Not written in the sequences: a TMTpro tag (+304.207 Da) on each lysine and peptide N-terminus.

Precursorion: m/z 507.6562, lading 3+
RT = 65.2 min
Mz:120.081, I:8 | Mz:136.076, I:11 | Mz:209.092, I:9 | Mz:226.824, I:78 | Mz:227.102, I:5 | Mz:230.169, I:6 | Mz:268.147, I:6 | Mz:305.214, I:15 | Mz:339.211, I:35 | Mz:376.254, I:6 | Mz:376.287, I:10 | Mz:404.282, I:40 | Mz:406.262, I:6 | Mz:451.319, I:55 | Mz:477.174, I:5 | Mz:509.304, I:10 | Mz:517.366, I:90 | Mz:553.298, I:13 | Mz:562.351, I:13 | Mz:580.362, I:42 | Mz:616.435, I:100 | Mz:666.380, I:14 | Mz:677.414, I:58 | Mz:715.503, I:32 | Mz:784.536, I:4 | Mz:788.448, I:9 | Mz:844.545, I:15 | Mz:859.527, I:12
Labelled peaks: 451.319: y1+ +K | 580.362: y2+ +E | 677.414: y3+ +P | 339.211: y3++ | 404.282: b1+ +V | 517.366: b2+ +I | 616.435: b3+ +V | 715.503: b4+ +V | 844.545: b5+ +E | 562.351: y2-H2O+ | 788.448: y4-H2O+ | 376.287: a1+ | 209.092: int. EP-H2O | 227.102: int. EP | 305.214: tag ion
Match: VIVVEPEK
Reliability: secure
Alternatives: none in contention
Modified residues: only the fixed ones
Elemental formula: C58[13C]14H123N11[15N]4O19
Calculated mass: 1519.9471 Da
Bonds covered: 7 of 7
Residues whose order the peaks leave open: none

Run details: Enzymatic digestion was performed using trypsin. Spectra from Orbitrap Fusion Lumos.